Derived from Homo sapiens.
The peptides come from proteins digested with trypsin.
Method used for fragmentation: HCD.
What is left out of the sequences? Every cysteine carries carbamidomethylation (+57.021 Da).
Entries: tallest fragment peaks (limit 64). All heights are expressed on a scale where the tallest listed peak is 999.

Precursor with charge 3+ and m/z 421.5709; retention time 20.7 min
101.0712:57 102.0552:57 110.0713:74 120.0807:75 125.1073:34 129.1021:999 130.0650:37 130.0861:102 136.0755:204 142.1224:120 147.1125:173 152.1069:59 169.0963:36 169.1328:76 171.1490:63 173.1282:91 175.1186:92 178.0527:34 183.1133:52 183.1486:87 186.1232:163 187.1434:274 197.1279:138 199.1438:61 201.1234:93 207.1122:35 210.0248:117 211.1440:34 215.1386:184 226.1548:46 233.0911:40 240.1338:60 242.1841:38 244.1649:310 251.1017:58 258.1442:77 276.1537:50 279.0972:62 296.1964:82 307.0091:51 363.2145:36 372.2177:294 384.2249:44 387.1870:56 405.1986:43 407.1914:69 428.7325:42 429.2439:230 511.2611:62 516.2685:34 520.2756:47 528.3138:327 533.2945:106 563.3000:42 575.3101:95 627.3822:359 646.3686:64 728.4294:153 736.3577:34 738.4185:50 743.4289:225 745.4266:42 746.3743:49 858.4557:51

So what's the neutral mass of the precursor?
The value is 1261.691 Da, the product of (m/z − 1.00728) and 3.

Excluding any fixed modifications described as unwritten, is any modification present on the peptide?
No modification to report.

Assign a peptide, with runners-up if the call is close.
IKYDPLKEEK
ID confidence: very high, 99%

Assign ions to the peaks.
- 102.06: imm E
- 129.10: y1-18
- 130.09: y1-17
- 136.08: imm Y
- 147.11: y1
- 242.18: b2
- 258.14: y2-18
- 276.15: y2
- 363.21: y6-18(2+)
- 372.22: y6(2+)
- 387.19: y3-18
- 405.20: y3
- 407.19: internal-KYD
- 511.26: y8(2+)
- 516.27: y4-17
- 520.28: b4
- 533.29: y4
- 575.31: y9(2+)
- 646.37: y5
- 743.43: y6
- 858.46: y7

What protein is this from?
Intermembrane lipid transfer protein VPS13A (VPS13A, Q96RL7), residues 96 to 105.

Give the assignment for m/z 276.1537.
For m/z 276.1537, the assignment is y2: the last 2 residues (EK), charge 1+.

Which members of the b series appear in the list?
b2 and b4.

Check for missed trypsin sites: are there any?
The chain stayed uncut after K2 and K7, which makes 2.